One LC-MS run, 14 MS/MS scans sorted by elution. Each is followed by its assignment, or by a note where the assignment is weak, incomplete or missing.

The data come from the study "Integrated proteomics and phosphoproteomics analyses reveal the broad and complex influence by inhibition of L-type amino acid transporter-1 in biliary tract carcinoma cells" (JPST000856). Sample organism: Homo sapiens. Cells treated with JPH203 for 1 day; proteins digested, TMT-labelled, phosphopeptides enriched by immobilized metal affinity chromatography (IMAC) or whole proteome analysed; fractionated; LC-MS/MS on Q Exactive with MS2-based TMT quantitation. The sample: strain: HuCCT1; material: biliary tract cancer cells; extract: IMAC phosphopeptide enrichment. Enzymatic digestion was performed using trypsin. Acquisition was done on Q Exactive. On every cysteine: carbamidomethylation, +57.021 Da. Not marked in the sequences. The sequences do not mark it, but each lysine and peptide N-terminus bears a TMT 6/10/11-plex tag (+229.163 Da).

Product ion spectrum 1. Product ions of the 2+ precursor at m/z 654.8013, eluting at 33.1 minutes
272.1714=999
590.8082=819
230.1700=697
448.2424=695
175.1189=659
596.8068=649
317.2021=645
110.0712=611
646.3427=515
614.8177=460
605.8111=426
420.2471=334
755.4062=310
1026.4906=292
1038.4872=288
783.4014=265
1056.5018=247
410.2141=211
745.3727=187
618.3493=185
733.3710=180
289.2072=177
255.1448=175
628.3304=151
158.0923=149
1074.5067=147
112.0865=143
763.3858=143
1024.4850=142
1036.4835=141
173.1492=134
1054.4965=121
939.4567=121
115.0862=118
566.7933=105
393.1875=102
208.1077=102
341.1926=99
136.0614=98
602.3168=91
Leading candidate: SMPTHSS[Phospho]PR, probability 98%
Explained intensity: 62%
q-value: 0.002
Species: Homo sapiens
Peptide ends: one end was not made by the enzyme
Peak identities: H immonium = 110.0712, R-NH3 immonium = 112.0865, y1-NH3 = 158.0923, y1 = 175.1189, tag ion = 230.1700, y2-NH3 = 255.1448, y2 = 272.1714, a1 = 289.2072, b1 = 317.2021, y3-H3PO4 = 341.1926, a2 = 420.2471, b2 = 448.2424, parent-H3PO4 2+ = 605.8111, a4 = 618.3493, b4-H2O = 628.3304, b4 = 646.3427, a5 = 755.4062, y7-H3PO4 = 763.3858, b5 = 783.4014, b7-H3PO4 = 939.4567

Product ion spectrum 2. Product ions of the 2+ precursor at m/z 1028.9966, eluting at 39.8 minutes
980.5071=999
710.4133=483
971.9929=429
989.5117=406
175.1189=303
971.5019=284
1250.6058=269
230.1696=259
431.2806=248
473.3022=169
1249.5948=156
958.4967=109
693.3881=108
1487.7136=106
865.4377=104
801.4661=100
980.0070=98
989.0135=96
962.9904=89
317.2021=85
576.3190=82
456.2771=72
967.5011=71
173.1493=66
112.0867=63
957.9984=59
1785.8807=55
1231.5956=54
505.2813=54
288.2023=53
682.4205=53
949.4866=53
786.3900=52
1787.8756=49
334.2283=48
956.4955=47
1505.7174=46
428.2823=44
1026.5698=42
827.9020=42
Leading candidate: SRPGT[Phospho]PSAEGGSTSSTLR, probability 90%
Explained intensity: 29%
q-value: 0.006
Species: Homo sapiens
Peptide ends: one end was not made by the enzyme
Peak identities: R-NH3 immonium = 112.0867, y1 = 175.1189, tag ion = 230.1696, y2 = 288.2023, b1 = 317.2021, b2-NH3 = 456.2771, b2 = 473.3022, b5-H3PO4 = 710.4133, y9 = 865.4377, parent-H3PO4 2+ = 980.0070, y13-H2O = 1231.5956

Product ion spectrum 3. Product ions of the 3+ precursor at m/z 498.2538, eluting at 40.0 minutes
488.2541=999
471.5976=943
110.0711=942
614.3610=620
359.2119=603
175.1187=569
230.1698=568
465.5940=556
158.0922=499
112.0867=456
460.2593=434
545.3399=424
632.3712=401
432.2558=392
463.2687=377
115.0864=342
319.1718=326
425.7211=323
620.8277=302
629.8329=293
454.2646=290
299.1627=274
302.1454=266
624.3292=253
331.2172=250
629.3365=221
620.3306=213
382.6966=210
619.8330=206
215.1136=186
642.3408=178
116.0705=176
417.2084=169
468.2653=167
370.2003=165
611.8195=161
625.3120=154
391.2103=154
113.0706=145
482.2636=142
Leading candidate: EEHRS[Phospho]LLSGR, probability 99%
Explained intensity: 65%
Species: Homo sapiens
Peptide ends: one end was not made by the enzyme
Peak identities: H immonium = 110.0711, R-NH3 immonium = 112.0867, y1-NH3 = 158.0922, y1 = 175.1187, y2-NH3 = 215.1136, tag ion = 230.1698, y3-NH3 = 302.1454, y3 = 319.1718, a1 = 331.2172, b1 = 359.2119, b4-NH3 2+ = 382.6966, b4 2+ = 391.2103, b5-H3PO4 2+ = 425.7211, y4 = 432.2558, y8-H3PO4 2+ = 454.2646, a2 = 460.2593, parent-H3PO4 3+ = 465.5940, b6-H3PO4 2+ = 482.2636, b2 = 488.2541, y5 = 545.3399, y6-H3PO4 = 614.3610, b3 = 625.3120

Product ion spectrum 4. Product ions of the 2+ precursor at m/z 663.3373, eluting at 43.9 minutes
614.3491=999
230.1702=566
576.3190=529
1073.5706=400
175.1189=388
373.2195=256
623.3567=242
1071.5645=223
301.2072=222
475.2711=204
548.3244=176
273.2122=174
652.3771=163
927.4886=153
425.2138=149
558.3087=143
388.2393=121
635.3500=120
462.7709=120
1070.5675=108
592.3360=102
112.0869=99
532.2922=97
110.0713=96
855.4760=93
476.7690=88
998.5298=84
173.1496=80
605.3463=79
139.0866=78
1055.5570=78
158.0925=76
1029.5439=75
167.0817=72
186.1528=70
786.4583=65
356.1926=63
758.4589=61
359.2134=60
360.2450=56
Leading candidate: ASSTPLS[Phospho]PTR, probability 99%
Explained intensity: 66%
Species: Homo sapiens
Peptide ends: one end was not made by the enzyme
Peak identities: R-NH3 immonium = 112.0869, y1-NH3 = 158.0925, y1 = 175.1189, tag ion = 230.1702, a1 = 273.2122, b1 = 301.2072, y3-NH3 = 356.1926, a2 = 360.2450, y3 = 373.2195, b2 = 388.2393, b3 = 475.2711, a4 = 548.3244, b4-H2O = 558.3087, b4 = 576.3190, parent-H3PO4 2+ = 614.3491, y6-H3PO4 = 652.3771, a6 = 758.4589, b6 = 786.4583, b7-H3PO4 = 855.4760, y9-H3PO4 = 927.4886

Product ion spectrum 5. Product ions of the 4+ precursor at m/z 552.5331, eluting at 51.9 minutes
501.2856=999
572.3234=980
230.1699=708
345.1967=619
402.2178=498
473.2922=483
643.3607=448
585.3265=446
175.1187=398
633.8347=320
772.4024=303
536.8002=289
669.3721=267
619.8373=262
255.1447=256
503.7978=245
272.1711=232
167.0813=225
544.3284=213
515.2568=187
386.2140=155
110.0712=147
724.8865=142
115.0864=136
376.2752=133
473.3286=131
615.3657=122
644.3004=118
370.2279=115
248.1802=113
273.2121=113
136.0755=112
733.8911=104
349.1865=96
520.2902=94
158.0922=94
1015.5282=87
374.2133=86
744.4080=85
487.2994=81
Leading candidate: N[Deamidated]GVAAEVS[Phospho]PAKEENPR, probability 90%
Explained intensity: 78%
Species: Homo sapiens
Peak identities: y1-NH3 = 158.0922, y1 = 175.1187, tag ion = 230.1699, y2-NH3 = 255.1447, y2 = 272.1711, b1 = 345.1967, y3 = 386.2140, b2 = 402.2178, a3 = 473.2922, b3 = 501.2856, y4 = 515.2568, y7 2+ = 536.8002, a4 = 544.3284, b4 = 572.3234, y8 2+ = 585.3265, a5 = 615.3657, y9-H3PO4 2+ = 619.8373, b5 = 643.3607, y5 = 644.3004, y10-H3PO4 2+ = 669.3721, y11-H3PO4 2+ = 733.8911, a6 = 744.4080, b6 = 772.4024

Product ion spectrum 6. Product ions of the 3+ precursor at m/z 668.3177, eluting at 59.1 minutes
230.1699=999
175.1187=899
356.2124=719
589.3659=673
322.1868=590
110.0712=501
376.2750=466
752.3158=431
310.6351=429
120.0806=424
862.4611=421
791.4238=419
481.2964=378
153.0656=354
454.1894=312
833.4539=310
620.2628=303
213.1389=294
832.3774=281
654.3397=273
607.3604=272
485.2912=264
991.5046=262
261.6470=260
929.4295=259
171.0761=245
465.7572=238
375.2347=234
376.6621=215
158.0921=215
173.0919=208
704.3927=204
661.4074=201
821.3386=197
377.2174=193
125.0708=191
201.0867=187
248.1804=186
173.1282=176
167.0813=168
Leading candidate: GS[Phospho]PSGGSTAEASDTLSIR at M+1, probability 99%
Explained intensity: 50%
Species: Homo sapiens
Peak identities: y1-NH3 = 158.0921, internal TA = 173.0919, y1 = 175.1187, internal AE = 201.0867, tag ion = 230.1699, b2-H3PO4 = 356.2124, y3 = 375.2347, b2 = 454.1894, y5 = 589.3659, b4-H2O = 620.2628, b6-H3PO4 = 654.3397, y6 = 704.3927, b6 = 752.3158, y7 = 791.4238, b7-H2O = 821.3386, y8 = 862.4611, y9 = 991.5046

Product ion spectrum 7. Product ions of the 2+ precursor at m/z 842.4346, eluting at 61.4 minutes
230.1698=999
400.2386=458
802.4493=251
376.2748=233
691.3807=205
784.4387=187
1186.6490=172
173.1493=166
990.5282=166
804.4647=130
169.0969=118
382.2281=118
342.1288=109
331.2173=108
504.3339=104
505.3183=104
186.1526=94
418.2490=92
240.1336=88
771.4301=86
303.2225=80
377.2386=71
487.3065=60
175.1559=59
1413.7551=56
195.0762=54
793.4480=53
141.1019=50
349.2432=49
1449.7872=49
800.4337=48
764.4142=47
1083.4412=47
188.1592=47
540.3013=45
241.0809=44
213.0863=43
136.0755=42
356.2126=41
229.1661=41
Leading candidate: TS[Phospho]PVGEIGEEK, probability 99%
Explained intensity: 55%
Species: Homo sapiens
Peptide ends: one end was not made by the enzyme
Peak identities: tag ion = 230.1698, a1 = 303.2225, b1 = 331.2173, y1 = 376.2748, b2-H3PO4 = 400.2386, y2-H2O = 487.3065, y2 = 505.3183, y4 = 691.3807, parent-H3PO4 2+ = 793.4480, y5 = 804.4647, y7 = 990.5282, y9 = 1186.6490

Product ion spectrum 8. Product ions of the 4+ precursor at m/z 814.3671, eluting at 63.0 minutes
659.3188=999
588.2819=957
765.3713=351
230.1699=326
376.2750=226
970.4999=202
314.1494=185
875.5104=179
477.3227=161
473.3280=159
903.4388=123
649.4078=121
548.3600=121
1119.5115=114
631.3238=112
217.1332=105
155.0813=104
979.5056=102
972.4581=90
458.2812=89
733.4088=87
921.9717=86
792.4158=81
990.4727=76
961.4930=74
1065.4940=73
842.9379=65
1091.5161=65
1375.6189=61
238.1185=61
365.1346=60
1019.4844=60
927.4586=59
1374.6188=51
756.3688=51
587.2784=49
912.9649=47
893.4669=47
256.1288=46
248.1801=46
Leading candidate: GEGDAPFSEPGTTSTQRPS[Phospho]S[Phospho]PETATK at M+1, probability 20%; GEGDAPFSEPGTTS[Phospho]TQRPSS[Phospho]PETATK at M+1, probability 15%; GEGDAPFSEPGTTST[Phospho]QRPSS[Phospho]PETATK at M+1, probability 10%; GEGDAPFSEPGTT[Phospho]STQRPSS[Phospho]PETATK at M+1, probability 10%
Peak identities, assuming the first: internal PG = 155.0813, tag ion = 230.1699, internal PGT-H2O = 238.1185, internal PGT = 256.1288, y1 = 376.2750, y2 = 477.3227, y3 = 548.3600, b4 = 588.2819, a5 = 631.3238, y4 = 649.4078, b5 = 659.3188, b6 = 756.3688, y6 = 875.5104, b7 = 903.4388, b8-H2O = 972.4581, b8 = 990.4727, a9 = 1091.5161, b9 = 1119.5115

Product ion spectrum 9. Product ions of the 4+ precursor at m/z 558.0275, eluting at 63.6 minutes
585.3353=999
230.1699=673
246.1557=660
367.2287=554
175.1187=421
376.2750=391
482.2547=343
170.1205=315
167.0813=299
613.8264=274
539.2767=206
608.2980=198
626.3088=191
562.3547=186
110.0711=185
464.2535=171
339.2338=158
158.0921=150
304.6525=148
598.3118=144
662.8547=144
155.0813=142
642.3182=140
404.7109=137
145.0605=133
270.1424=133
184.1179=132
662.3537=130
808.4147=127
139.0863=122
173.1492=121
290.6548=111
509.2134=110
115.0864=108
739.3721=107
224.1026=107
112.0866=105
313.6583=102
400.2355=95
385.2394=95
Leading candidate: HN[Deamidated]GS[Phospho]LSPGLEARDPLEAR, probability 90%
Explained intensity: 68%
Species: Homo sapiens
Peak identities: H immonium = 110.0711, R-NH3 immonium = 112.0866, internal PG = 155.0813, y1-NH3 = 158.0921, y1 = 175.1187, b1 2+ = 184.1179, tag ion = 230.1699, y2 = 246.1557, b3 2+ = 270.1424, b4-H3PO4 2+ = 304.6525, a1 = 339.2338, b1 = 367.2287, b6-H3PO4 2+ = 404.7109, y8 2+ = 464.2535, b2 = 482.2547, b3 = 539.2767, y5 = 585.3353, b4-H3PO4 = 608.2980, y11 2+ = 613.8264, y12 2+ = 662.3537, y12 2+ M+1 = 662.8547, b6-H3PO4 = 808.4147

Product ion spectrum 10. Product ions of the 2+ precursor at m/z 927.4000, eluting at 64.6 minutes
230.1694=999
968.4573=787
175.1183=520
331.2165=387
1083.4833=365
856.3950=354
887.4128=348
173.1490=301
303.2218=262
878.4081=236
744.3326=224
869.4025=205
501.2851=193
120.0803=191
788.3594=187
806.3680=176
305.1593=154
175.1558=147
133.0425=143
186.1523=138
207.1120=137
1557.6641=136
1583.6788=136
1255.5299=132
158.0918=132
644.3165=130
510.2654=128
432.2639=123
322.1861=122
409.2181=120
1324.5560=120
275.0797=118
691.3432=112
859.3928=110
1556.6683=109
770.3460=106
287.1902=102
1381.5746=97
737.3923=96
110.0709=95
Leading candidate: TTS[Phospho]GDDACNLTSFR, probability 99%
Explained intensity: 65%
Species: Homo sapiens
Peak identities: F immonium = 120.0803, C(cam) immonium = 133.0425, y1-NH3 = 158.0918, y1 = 175.1183, tag ion = 230.1694, internal CN = 275.0797, a1 = 303.2218, y2-NH3 = 305.1593, y2 = 322.1861, b1 = 331.2165, y3 = 409.2181, b2 = 432.2639, b3-H3PO4 = 501.2851, y4 = 510.2654, y6 = 737.3923, b6-H3PO4 = 788.3594, b7-H3PO4 = 859.3928, parent-H3PO4 2+ = 878.4081, y8 = 968.4573, y9 = 1083.4833, y11 = 1255.5299, y12-H3PO4 = 1324.5560

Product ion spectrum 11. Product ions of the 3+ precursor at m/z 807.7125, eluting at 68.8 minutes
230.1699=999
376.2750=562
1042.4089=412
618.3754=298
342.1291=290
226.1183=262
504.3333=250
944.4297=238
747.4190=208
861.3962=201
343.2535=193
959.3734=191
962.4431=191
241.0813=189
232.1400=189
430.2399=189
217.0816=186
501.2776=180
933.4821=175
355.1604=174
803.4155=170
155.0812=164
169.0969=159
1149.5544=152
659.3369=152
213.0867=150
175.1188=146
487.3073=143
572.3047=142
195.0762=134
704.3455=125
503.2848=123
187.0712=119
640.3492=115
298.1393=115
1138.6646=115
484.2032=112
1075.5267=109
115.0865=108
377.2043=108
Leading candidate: LCS[Phospho]SSDTLVSEGEENQK, probability 70%; LCSS[Phospho]SDTLVSEGEENQK, probability 20%; LCSSS[Phospho]DTLVSEGEENQK, probability 5%
Species: Homo sapiens
Peak identities, assuming the first: internal EG = 187.0712, internal DT = 217.0816, tag ion = 230.1699, b1 = 343.2535, y1 = 376.2750, y2-NH3 = 487.3073, b2 = 503.2848, y2 = 504.3333, b3-H3PO4 = 572.3047, y3 = 618.3754, b4-H3PO4 = 659.3369, y4 = 747.4190, b6-H3PO4 = 861.3962, y6 = 933.4821, b6 = 959.3734, b7-H3PO4 = 962.4431, b7-H2O = 1042.4089, b8-H3PO4 = 1075.5267, y8 = 1149.5544

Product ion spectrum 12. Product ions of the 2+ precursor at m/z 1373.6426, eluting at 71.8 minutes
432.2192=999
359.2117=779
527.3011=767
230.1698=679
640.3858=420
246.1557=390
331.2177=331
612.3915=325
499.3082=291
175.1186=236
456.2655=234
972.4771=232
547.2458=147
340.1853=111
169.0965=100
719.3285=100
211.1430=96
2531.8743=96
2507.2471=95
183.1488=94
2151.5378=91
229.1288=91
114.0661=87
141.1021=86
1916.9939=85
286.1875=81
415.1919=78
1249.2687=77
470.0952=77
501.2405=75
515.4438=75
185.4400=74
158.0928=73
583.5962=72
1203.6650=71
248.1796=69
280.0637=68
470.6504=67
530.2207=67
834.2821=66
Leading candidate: EPALPLEPDS[Phospho]GGNTSPGVTAN[Deamidated]GEAR, probability 90%
Explained intensity: 84%
Species: Homo sapiens
Peak identities: internal PA-CO = 141.1021, y1-NH3 = 158.0928, internal PA = 169.0965, y1 = 175.1186, internal LP-CO = 183.1488, internal LP = 211.1430, y2-NH3 = 229.1288, tag ion = 230.1698, y2 = 246.1557, a1 = 331.2177, internal PLE = 340.1853, b1 = 359.2117, y4-NH3 = 415.1919, y4 = 432.2192, b2 = 456.2655, a3 = 499.3082, b3 = 527.3011, y5-NH3 = 530.2207, y5 = 547.2458, a4 = 612.3915, b4 = 640.3858, y7 = 719.3285, y10 = 972.4771

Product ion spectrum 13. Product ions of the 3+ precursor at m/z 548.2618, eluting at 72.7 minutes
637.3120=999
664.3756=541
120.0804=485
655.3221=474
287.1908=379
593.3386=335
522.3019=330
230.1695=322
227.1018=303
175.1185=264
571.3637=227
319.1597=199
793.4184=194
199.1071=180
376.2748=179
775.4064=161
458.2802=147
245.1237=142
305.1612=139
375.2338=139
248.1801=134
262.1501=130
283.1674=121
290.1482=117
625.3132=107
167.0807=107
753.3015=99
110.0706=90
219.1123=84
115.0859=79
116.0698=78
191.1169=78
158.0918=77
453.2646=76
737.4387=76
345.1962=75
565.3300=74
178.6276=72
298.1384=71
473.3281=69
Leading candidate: GPS[Phospho]SDPEAAFLSR, probability 55%; GPSS[Phospho]DPEAAFLSR, probability 45%
Species: Homo sapiens
Peak identities, assuming the first: F immonium = 120.0804, y1-NH3 = 158.0918, y1 = 175.1185, internal AF-CO = 191.1169, internal PE-CO = 199.1071, internal AF = 219.1123, internal PE = 227.1018, tag ion = 230.1695, y2-NH3 = 245.1237, y2 = 262.1501, b1 = 287.1908, internal AAF = 290.1482, internal PEA = 298.1384, y3 = 375.2338, b3-H3PO4 = 453.2646, y4 = 522.3019, y5 = 593.3386, b5-H3PO4 = 655.3221, y6 = 664.3756, b5 = 753.3015, y7-H2O = 775.4064, y7 = 793.4184

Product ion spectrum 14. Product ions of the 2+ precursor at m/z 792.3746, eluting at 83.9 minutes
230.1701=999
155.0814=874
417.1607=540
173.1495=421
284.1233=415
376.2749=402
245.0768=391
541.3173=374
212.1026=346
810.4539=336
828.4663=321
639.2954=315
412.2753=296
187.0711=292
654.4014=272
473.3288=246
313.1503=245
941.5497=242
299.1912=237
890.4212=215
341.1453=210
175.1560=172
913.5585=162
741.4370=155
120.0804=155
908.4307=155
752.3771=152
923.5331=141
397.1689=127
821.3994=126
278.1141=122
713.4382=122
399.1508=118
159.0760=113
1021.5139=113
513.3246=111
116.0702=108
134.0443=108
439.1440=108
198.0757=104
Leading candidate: S[Phospho]LELSSLAGPGED, probability 99%
Explained intensity: 55%
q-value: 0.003
Species: Homo sapiens
Peptide ends: one end was not made by the enzyme
Peak identities: y1 = 134.0443, internal GPG = 212.1026, tag ion = 230.1701, y2-H2O = 245.0768, internal PGE = 284.1233, internal GPGE = 341.1453, b1 = 397.1689, y4-H2O = 399.1508, b2-H3PO4 = 412.2753, y4 = 417.1607, b3-H3PO4 = 541.3173, b3 = 639.2954, b4-H3PO4 = 654.4014, b5-H3PO4 = 741.4370, b4 = 752.3771, b5-H2O = 821.3994, b6-H3PO4 = 828.4663, b6-H2O = 908.4307, b7-H3PO4 = 941.5497, b7-H2O = 1021.5139